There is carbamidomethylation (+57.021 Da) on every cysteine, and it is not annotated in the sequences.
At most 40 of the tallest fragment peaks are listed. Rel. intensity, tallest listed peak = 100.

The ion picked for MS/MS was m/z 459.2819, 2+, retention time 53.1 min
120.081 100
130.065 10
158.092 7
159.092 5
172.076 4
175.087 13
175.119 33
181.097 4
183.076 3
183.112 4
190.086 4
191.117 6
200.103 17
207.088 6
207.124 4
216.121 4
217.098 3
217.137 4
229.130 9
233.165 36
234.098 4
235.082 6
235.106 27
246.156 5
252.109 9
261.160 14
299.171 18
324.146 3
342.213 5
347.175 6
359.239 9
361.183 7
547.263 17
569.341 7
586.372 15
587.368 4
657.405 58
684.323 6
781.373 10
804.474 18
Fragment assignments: 120.081 imm(F) | 657.405 y6 | 233.165 a2 | 175.119 y1 | 804.474 y7 | 299.171 internal-AQV | 200.103 internal-AQ | 586.372 y5 | 261.160 b2 | 359.239 y3 | 229.130 y2-17 | 569.341 y5-17 | 158.092 y1-17 | 246.156 y2 | 342.213 y3-17
Candidates:
  IFAQVIAR: secure, 99%
Formula: C43H72N12O10
Theoretical neutral mass: 916.5494 Da
Precursor error: -0.2 ppm
Matched intensity: 67%
Bond coverage: 6 of 7
Protein's organism: Proteus mirabilis
Order not shown by the fragments: Q4-V5

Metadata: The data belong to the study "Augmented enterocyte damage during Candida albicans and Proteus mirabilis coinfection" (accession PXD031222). Species listed for the study: Candida albicans and Proteus mirabilis HI4320. Experimental condition: strain: HI4320; medium: KBM cell culture medium; treatment: none (unconditioned medium); time: 5 h. The protein sample was treated with trypsin for digestion. Tandem mass spectra were obtained on Q Exactive HF.